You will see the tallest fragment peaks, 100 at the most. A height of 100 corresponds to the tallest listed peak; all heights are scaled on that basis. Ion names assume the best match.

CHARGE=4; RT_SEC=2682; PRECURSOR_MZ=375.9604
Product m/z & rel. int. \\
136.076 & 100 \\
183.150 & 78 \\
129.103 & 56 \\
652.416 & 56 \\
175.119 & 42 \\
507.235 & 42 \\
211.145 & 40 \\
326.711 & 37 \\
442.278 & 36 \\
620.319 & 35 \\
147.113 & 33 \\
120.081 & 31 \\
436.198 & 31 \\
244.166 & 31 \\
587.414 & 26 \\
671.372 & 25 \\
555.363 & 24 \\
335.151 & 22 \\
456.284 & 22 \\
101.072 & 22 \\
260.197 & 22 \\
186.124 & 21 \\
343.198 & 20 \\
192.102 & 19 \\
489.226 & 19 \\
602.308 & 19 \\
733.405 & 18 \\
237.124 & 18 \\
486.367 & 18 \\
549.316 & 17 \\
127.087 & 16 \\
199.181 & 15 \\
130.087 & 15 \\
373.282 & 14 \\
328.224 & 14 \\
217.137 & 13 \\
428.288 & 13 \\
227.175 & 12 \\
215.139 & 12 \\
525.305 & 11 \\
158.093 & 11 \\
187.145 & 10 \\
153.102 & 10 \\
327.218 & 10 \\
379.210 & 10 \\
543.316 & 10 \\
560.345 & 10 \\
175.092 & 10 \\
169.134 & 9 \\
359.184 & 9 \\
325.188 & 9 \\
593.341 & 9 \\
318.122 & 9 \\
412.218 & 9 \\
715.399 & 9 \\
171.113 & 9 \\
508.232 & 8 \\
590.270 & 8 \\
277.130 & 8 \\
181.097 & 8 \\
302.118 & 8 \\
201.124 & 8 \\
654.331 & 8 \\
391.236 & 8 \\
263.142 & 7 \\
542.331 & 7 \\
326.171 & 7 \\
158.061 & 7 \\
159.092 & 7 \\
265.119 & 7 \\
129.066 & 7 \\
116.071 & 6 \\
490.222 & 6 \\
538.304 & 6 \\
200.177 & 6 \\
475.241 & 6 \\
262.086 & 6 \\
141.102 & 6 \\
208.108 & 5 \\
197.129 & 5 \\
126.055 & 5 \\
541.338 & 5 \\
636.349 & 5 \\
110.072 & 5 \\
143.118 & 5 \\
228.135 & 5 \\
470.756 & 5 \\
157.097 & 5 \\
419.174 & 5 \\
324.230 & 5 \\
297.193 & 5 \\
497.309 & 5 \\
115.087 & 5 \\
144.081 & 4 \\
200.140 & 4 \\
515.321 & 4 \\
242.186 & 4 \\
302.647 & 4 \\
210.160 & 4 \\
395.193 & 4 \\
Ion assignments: immonium Q 101.072; y1-NH3 158.093; y1 175.119; a2 200.177; b2-H2O 210.160; b2-NH3 211.145; y2-NH3 318.122; int(PLI) 324.230; b3-H2O 325.188; b3-NH3 326.171; y2 335.151; b3 343.198; y3-NH3 419.174; a4 428.288; y3 436.198; b4 456.284; y8-H2O++ 470.756; y4-H2O 489.226; y4 507.235; a5 515.321; b5-H2O 525.305; b5 543.316; y5-H2O 602.308; y5 620.319; b6 671.372; y6-H2O 715.399; y6 733.405
Call: KVDLSQPLIATC(+57.02)R - 99%
Modifications: carbamidomethylation on C12
Molecular formula: C64H113N19O20S
Theoretical neutral mass: 1499.8130 Da
Mass error: -0.3 ppm
Share of listed intensity explained: 30%
Backbone bonds with an ion: 10 of 12
Protein's organism: Homo sapiens

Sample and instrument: Sample source (organism): Homo sapiens. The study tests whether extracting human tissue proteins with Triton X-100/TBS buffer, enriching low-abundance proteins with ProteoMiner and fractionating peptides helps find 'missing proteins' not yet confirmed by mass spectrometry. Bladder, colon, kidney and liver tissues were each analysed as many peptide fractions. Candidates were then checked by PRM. The peptides come from proteins digested with trypsin. Peptide fragmentation: HCD.